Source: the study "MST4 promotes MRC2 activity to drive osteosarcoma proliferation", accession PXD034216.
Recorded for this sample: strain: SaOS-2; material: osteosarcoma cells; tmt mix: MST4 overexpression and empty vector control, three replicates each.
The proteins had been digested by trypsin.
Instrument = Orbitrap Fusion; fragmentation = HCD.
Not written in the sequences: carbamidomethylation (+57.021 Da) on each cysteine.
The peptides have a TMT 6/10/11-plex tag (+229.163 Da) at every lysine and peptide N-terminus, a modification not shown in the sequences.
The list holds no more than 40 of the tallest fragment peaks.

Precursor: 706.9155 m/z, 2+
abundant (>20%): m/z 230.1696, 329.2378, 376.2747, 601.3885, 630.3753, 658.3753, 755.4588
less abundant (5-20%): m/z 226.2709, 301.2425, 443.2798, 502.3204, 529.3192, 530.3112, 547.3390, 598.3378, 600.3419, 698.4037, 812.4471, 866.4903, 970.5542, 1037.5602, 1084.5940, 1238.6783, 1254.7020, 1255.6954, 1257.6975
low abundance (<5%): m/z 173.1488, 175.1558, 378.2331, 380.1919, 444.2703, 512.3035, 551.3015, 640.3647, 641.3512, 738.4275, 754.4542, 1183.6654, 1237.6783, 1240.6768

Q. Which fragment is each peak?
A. cleaved tag 230.1696, a1 301.2425, b1 329.2378, y1 376.2747, y5^2 378.2331, int. QPGP 380.1919, b2 443.2798, a3 502.3204, b3-H2O 512.3035, b3 530.3112, y3 601.3885, a4 630.3753, b4-H2O 640.3647, b4-NH3 641.3512, b4 658.3753, prec-NH3^2 698.4037, y5-NH3 738.4275, y5 755.4588, b6 812.4471, y6-NH3 866.4903, y7 970.5542, b8 1037.5602, y8 1084.5940

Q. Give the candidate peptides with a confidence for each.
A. VNSQPGPQK
Match probability: 99%
Other possibilities: nothing close

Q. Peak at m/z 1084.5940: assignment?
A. m/z 1084.5940 is assigned as y8, that is, the last 8 residues (NSQPGPQK), charge 1+.